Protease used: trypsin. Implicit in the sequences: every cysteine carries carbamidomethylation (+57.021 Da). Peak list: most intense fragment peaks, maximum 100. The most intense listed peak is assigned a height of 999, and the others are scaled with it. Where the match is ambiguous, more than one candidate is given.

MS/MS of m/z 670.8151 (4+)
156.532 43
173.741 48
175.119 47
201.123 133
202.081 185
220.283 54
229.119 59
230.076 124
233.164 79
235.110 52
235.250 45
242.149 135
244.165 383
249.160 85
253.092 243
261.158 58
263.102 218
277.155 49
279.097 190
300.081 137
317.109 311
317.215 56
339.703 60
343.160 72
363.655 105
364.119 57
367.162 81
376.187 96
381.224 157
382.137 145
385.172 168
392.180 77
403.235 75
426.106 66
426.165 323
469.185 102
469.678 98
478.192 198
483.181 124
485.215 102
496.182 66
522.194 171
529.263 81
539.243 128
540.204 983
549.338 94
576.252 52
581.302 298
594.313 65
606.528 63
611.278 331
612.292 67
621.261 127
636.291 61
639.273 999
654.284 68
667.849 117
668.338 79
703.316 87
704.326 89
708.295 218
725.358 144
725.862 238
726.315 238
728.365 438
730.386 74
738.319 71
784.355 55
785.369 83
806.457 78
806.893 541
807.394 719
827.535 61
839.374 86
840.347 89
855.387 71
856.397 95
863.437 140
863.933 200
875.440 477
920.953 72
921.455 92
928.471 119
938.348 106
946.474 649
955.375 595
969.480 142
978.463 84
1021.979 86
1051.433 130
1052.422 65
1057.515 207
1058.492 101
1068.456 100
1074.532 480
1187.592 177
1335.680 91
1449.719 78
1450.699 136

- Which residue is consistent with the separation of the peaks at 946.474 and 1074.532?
  That is a gap of 128.058, so it matches glutamine (Q) (residue mass 128.059).

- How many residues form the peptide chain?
  Residues: 23.

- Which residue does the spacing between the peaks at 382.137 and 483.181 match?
  The match is threonine (T): gap 101.044, residue mass 101.048.

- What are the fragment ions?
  [(244.165, "y2 +PK"), (381.224, "y3 +H"), (581.302, "y5 +AE"), (728.365, "y6 +F"), (875.440, "y7 +F"), (946.474, "y8 +A"), (1074.532, "y9 +Q"), (594.313, "y10 2+ +L"), (667.849, "y11 2+ +F"), (1449.719, "y12 +D"), (725.358, "y12 2+"), (806.893, "y13 2+ +Y"), (863.437, "y14 2+ +L"), (920.953, "y15 2+ +D"), (253.092, "b2 +HD"), (382.137, "b3 +E"), (483.181, "b4 +T"), (540.204, "b5 +G"), (639.273, "b6 +V"), (726.315, "b7 +S"), (363.655, "b7 2+"), (840.347, "b8 +N"), (955.375, "b9 +D"), (478.192, "b9 2+"), (1068.456, "b10 +L"), (928.471, "y8-H2O"), (1057.515, "y9-NH3"), (529.263, "y9-NH3 2+"), (364.119, "b3-H2O"), (522.194, "b5-H2O"), (621.261, "b6-H2O"), (708.295, "b7-H2O"), (938.348, "b9-NH3"), (469.185, "b9-H2O 2+"), (469.678, "b9-NH3 2+"), (1051.433, "b10-NH3"), (738.319, "b13-H2O 2+"), (611.278, "a6"), (201.123, "internal DL-CO"), (202.081, "internal SN"), (229.119, "internal DL"), (230.076, "internal ND"), (233.164, "internal FL-CO"), (242.149, "internal LQ"), (249.160, "internal LY-CO"), (261.158, "internal FL"), (263.102, "internal DF"), (277.155, "internal LY"), (279.097, "internal YD"), (317.109, "internal SND"), (343.160, "internal NDL"), (376.187, "internal DFL"), (392.180, "internal DLY"), (426.165, "internal YDF"), (485.215, "internal FAEH"), (725.862, "y12 2+ isotope"), (807.394, "y13 2+ isotope"), (863.933, "y14 2+ isotope"), (921.455, "y15 2+ isotope")]

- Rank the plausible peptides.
  HDETGVSNDLYDFLQAFFAEHPK, 99%

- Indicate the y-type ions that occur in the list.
  y2, y3, y5, y6, y7, y8, y9, y10, y11, y12, y13, y14 and y15.